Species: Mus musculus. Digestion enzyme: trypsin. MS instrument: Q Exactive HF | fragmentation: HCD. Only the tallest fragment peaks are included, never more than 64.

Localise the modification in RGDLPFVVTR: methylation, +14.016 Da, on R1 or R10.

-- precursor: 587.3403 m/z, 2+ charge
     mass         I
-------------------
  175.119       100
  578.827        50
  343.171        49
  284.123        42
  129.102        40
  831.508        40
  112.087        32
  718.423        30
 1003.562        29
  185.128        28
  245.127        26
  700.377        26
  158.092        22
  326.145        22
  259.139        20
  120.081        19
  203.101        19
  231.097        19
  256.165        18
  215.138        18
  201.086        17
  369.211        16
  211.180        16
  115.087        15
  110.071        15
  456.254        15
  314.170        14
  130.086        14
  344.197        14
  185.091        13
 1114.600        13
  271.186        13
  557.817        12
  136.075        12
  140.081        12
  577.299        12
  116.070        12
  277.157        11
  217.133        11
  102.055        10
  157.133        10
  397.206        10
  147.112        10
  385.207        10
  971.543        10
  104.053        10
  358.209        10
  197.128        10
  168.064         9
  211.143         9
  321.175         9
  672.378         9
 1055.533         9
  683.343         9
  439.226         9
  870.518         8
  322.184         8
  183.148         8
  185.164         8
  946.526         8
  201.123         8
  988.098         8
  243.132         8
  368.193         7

The modification is placed on R1, which gives R(me)GDLPFVVTR. There is a fit between y1+ at 175.119, b3+ at 343.171 and y7+ at 831.508 and R1, and none between y1+ at 175.119, b3+ at 343.171 and y7+ at 831.508 and R10.

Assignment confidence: strong, 85%
Competing matches: RGD(me)LPFVVTR - very weak, 5%
Peak labels under the best match:
| m/z | ion |
|---|---|
| 112.087 | immonium R-NH3 |
| 120.081 | immonium F |
| 158.092 | y1-NH3+ |
| 175.119 | y1+ |
| 183.148 | LP-CO internal |
| 201.123 | VT internal |
| 211.143 | LP internal |
| 217.133 | PF-CO internal |
| 245.127 | PF internal |
| 259.139 | y2-NH3+ |
| 277.157 | b5++ |
| 326.145 | b3-NH3+ |
| 343.171 | b3+ |
| 344.197 | PFV internal |
| 358.209 | y3-NH3+ |
| 439.226 | b4-NH3+ |
| 456.254 | b4+ |
| 578.827 | precursor-NH3++ |
| 672.378 | a6+ |
| 683.343 | b6-NH3+ |
| 700.377 | b6+ |
| 718.423 | y6+ |
| 831.508 | y7+ |
| 946.526 | y8+ |
| 1003.562 | y9+ |